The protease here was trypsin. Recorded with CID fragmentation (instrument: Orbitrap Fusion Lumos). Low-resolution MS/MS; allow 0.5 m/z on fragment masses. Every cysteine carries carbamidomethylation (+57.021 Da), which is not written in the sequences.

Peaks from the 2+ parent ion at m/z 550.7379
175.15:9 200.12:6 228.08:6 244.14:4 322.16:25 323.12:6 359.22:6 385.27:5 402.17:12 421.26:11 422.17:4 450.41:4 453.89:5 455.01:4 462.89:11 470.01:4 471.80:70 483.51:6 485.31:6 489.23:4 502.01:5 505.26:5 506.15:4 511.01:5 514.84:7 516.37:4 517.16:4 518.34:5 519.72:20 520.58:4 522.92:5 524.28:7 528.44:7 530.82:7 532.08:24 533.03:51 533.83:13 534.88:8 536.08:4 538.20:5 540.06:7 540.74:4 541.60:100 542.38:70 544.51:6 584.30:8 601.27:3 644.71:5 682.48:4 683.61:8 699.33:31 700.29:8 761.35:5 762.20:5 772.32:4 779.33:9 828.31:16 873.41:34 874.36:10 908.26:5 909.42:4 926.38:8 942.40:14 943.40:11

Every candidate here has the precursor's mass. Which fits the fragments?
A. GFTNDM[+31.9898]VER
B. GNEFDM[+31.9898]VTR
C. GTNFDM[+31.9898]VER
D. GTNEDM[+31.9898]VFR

GTNEDM[+31.9898]VFR (D).

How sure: 90%
Marked peaks:
ion	m/z
y1	175.15
y2	322.16
y3	421.26
y4	584.30
y5	699.33
y6	828.31
y7	942.40
y7++	471.80
b4	402.17
b5	517.16
b7	779.33
b8	926.38
y7-H2O++	462.89
b7-H2O	761.35
b8-H2O	908.26
a5	489.23
parent-H2O++	541.60
y3 iso1	422.17
y5 iso1	700.29
y7 iso1	943.40